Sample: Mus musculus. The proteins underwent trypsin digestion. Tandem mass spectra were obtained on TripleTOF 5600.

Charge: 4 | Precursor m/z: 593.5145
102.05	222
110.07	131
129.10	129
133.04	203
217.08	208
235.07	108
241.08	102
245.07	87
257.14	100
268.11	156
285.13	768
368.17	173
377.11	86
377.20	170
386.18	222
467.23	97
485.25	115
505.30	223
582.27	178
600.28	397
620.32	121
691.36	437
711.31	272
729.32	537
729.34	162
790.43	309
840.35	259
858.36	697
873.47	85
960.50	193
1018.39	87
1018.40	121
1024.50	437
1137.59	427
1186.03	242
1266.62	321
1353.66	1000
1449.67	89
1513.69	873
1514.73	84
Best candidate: FHTVDEEC[Carbamidomethyl]SELSM[Oxidation]VADKTEK (98%)
Chemical formula: C98H155N25O39S2; Backbone bonds with an ion: 15 of 19; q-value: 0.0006; Order not fixed by the main ion series: F1-H2, S12-M13, T18-K20
Identified fragments: 1353.66 -> y12 | 1513.69 -> y13 | 285.13 -> b2 | 858.36 -> b7 | 729.32 -> b6 | 1024.50 -> y9 | 691.36 -> y6 | 1137.59 -> y10 | 600.28 -> b5 | 1266.62 -> y11 | 790.43 -> y7 | 711.31 -> b6-18 | 840.35 -> b7-18 | 1186.03 -> p(2+) | 505.30 -> y4 | 102.05 -> imm(E) | 386.18 -> b3 | 217.08 -> SE internal | 133.04 -> imm(C(cam)) | 960.50 -> y9-64 | 582.27 -> b5-18 | 368.17 -> b3-18 | 377.20 -> y3 | 110.07 -> imm(H) | 129.10 -> y1-18 | 1018.40 -> b8 | 620.32 -> y5 | 485.25 -> b4 | 235.07 -> SM[Oxidation] internal | 257.14 -> a2 | 467.23 -> b4-18 | 245.07 -> DE internal | 377.11 -> EC[Carbamidomethyl]S internal | 873.47 -> y8-64